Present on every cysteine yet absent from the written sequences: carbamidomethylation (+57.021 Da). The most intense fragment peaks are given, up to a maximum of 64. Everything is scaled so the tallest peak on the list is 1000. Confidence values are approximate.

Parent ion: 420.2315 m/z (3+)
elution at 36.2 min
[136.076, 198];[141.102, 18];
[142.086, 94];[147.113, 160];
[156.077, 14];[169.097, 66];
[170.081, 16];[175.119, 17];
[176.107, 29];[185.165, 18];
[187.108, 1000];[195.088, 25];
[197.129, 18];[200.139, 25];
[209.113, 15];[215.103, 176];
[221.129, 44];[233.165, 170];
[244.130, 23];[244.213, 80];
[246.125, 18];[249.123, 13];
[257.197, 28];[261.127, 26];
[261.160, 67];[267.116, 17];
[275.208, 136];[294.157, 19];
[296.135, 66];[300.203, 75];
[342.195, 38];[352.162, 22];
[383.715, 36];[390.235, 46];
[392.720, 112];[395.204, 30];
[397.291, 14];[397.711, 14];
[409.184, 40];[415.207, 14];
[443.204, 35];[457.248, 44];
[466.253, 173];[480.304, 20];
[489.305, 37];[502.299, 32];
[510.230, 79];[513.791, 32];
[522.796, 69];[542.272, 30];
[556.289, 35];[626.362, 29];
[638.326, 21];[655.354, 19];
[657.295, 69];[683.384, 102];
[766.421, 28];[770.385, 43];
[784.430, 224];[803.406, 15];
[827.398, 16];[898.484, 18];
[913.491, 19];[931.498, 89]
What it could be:
* DVIFTGHVDKK [0.99]
Modifications: none; Chemical formula: C57H91N15O17; Calculated mass: 1257.6717 Da; Bond coverage: 9 of 10; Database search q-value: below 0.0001; Observed mass: 1257.673 Da; Order not shown by the fragments: D1-V2
Peak assignments:
  147.113 y1
  187.108 a2
  195.088 int(GH)
  215.103 b2
  221.129 int(FT-CO)
  233.165 int(IF-CO)
  244.130 int(DK)
  249.123 int(FT)
  257.197 y2-H2O
  261.160 int(IF)
  275.208 y2
  294.157 int(GHV)
  296.135 int(TGH)
  342.195 y6++
  352.162 int(HVD)
  383.715 y7-H2O++
  390.235 y3
  392.720 y7++
  395.204 int(TGHV)
  409.184 int(GHVD)
  443.204 int(FTGH)
  457.248 b4-H2O
  466.253 y8++
  489.305 y4
  513.791 y9-H2O++
  522.796 y9++
  626.362 y5
  683.384 y6
  766.421 y7-H2O
  770.385 b7
  784.430 y7
  913.491 y8-H2O
  931.498 y8

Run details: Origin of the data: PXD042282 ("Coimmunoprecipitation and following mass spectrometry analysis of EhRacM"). Derived from Entamoeba histolytica HM-1:IMSS. Experimental condition: strain: HM-1:IMSS; material: trophozoites; genotype: empty vector (pEhEx-HA mock); treatment: DSP crosslinking; medium: BIS medium; extract: anti-HA co-immunoprecipitation eluate. Proteolytic enzyme: trypsin. The spectra were recorded on Orbitrap Fusion Lumos.